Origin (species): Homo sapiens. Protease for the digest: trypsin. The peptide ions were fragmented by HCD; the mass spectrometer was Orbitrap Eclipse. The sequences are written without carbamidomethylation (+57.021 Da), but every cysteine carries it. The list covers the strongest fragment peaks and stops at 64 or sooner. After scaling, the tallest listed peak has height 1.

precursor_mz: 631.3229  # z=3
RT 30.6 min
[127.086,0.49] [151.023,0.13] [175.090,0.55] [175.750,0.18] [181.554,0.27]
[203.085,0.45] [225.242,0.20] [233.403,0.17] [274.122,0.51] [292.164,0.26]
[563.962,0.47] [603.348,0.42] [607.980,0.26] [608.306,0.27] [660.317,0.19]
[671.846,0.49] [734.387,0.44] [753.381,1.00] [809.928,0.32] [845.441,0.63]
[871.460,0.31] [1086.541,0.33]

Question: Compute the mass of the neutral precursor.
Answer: Applying (m/z − 1.00728) × 3 yields 1890.947 Da.

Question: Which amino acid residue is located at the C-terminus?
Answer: The residue is arginine (R).

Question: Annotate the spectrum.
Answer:
y12(2+) 753.381
y14(2+) 845.441
a2 175.090
b3 274.122
y11(2+) 671.846
y14(3+) 563.962
b2 203.085
y6 734.387
y5 603.348
y9 1086.541
y13(2+) 809.928
int. YK 292.164

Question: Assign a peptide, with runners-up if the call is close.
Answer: AMAIYKQSQHMTEVVR
How sure: confident
Runners-up: nothing close